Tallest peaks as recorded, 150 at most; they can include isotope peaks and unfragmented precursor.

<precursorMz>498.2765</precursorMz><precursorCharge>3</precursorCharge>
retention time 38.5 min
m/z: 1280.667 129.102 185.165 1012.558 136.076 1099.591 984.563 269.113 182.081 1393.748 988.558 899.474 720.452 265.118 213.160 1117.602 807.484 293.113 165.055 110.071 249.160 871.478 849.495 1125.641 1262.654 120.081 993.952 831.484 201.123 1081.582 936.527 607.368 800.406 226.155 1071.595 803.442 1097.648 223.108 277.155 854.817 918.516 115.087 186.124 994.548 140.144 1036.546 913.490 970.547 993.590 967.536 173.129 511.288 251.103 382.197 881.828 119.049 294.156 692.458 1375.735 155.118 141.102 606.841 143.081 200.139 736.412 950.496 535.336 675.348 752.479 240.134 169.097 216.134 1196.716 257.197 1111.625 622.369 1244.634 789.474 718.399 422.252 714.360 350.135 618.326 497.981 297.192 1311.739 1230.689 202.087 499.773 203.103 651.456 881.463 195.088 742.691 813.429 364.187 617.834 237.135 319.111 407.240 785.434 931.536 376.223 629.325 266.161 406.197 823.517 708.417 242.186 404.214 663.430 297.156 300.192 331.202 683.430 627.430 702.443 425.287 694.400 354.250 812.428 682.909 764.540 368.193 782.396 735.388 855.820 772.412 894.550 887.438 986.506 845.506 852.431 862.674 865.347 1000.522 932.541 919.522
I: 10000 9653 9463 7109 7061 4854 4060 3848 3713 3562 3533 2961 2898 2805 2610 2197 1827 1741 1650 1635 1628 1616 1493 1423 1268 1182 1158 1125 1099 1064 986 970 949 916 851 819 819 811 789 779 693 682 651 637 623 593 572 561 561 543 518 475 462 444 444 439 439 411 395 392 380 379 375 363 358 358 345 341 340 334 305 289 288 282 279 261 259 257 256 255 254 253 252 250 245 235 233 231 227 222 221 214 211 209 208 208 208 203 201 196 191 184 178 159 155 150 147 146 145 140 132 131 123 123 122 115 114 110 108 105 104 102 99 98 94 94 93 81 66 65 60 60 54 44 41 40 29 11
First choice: VIYEGKKGHVLSY, 0.99
Precursor error: -0.6 ppm
Bond coverage: 12 of 12
Protein match: Nuclear receptor corepressor 2 (NCOR2, Q9Y618)
Stretches of unproven order: none
Peak labels: 1280.667: y11; 185.165: a2; 1012.558: b9; 136.076: imm. Y; 1099.591: y10-H2O; 984.563: a9; 269.113: y2; 182.081: y1; 1393.748: y12; 988.558: y9; 265.118: int(YE-CO); 213.160: b2; 1117.602: y10; 293.113: int(YE); 110.071: imm. H; 249.160: int(IY-CO); 1262.654: y11-H2O; 201.123: int(LS); 803.442: y7; 277.155: int(IY); 186.124: int(GK); 994.548: b9-H2O; 970.547: y9-H2O; 173.129: int(LS-CO); 251.103: y2-H2O; 382.197: y3; 294.156: int(GHV); 1375.735: y12-H2O; 675.348: y6; 257.197: int(KK); 1111.625: b10; 422.252: int(KGHV); 350.135: int(YEG); 618.326: y5; 1311.739: b12; 195.088: int(GH); 364.187: y3-H2O; 237.135: int(HV); 407.240: int(GHVL); 785.434: y7-H2O; 931.536: y8; 376.223: b3; 406.197: int(IYE); 300.192: int(VLS); 932.541: y8 iso1

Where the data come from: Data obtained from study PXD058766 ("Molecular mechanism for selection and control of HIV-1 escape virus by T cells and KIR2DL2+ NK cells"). Species in the dataset: Homo sapiens and Human immunodeficiency virus 1. A protease was not used on the sample before the peptides were measured. Spectrometer: Q Exactive HF.